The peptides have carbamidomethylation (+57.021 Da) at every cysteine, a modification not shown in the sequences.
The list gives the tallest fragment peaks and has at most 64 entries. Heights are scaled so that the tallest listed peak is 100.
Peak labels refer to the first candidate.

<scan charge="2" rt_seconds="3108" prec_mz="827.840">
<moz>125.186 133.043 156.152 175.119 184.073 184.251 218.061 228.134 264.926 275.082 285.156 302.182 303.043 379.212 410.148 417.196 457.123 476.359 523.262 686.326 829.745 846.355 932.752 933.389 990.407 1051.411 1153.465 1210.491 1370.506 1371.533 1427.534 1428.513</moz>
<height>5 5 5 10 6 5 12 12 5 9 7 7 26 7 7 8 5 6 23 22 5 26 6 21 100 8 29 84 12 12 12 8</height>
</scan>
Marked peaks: y1 +R at 175.119, y3 +GF at 379.212, y5 +GS at 523.262, y6 +Y at 686.326, y7 +C at 846.355, y8 +S at 933.389, y9 +G at 990.407, y10 +Y at 1153.465, y11 +G at 1210.491, y12 +C at 1370.506, y13 +G at 1427.534, b3 +GGL at 228.134, b4 +G at 285.156, internal-GC at 218.061, internal-GCG at 275.082, immonium C(cam) at 133.043
Proposed peptides: {"GGLGCGYGSCYGSGFR": 0.99}
Modified residues: only the fixed ones
Formula: C69H99N21O23S2
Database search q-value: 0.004
Neutral mass: 1653.665 Da
Peptide ends: one end was not made by the enzyme

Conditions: Proteolytic enzyme: trypsin. Data were collected with HCD fragmentation on Q Exactive.